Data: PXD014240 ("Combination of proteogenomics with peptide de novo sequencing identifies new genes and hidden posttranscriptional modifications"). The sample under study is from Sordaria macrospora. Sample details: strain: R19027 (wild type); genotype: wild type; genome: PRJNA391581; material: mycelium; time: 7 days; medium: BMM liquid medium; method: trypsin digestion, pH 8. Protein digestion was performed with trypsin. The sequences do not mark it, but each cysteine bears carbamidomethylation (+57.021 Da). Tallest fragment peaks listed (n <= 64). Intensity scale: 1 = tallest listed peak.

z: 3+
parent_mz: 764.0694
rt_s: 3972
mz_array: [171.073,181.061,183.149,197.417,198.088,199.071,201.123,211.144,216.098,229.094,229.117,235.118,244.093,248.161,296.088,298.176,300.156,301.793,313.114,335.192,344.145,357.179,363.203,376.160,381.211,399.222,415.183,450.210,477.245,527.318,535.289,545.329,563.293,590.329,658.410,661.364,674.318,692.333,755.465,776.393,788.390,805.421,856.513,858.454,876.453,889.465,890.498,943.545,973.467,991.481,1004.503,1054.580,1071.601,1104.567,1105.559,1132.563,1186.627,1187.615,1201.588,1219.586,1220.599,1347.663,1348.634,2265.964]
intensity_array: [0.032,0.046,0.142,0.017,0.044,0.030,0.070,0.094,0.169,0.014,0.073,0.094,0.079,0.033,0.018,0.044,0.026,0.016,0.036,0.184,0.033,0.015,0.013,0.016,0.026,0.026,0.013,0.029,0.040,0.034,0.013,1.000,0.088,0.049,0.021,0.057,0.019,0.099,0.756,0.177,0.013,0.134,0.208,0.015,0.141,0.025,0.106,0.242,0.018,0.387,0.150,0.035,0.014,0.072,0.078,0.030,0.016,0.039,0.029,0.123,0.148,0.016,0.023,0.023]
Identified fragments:
  248.161 y2 +TK
  335.192 y3 +S
  545.329 y5 +PI
  658.410 y6 +I
  755.465 y7 +P
  856.513 y8 +T
  943.545 y9 +S
  1071.601 y10 +Q
  1186.627 y11 +D
  216.098 b2 +SQ
  450.210 b4 +PH
  563.293 b5 +L
  692.333 b6 +E
  805.421 b7 +L
  876.453 b8 +A
  991.481 b9 +D
  1104.567 b10 +L
  1219.586 b11 +D
  1347.663 b12 +Q
  527.318 y5-H2O
  1054.580 y10-NH3
  198.088 b2-H2O
  199.071 b2-NH3
  788.390 b7-NH3
  858.454 b8-H2O
  973.467 b9-H2O
  1201.588 b11-H2O
  183.149 PI-CO internal
  201.123 IS internal
  211.144 PI internal
  229.117 DL internal
  235.118 PH internal
  244.093 DQ internal
  298.176 PIS internal
  300.156 LAD internal
  344.145 DLD internal
  357.179 LDQ internal
  399.222 STPI internal
  415.183 ADLD internal
  477.245 PHLE internal
  590.329 PHLEL internal
  661.364 PHLELA internal
  1220.599 b11 13C
Peptide candidates:
1. SQPHLELADLDQSTPIPISTK (prob. 0.99)
PTMs: none
Formula: C100H164N26O35
Mass error: +0.5 ppm
Backbone bonds with an ion: 16 of 20
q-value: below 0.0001
Protein match: Uncharacterized protein (SMACR_09294, A0A8S9A126)
Residues: 165-185
Taxon: Sordaria macrospora
Stretches of unproven order: S1-Q2, P3-H4, P17-I18, T20-K21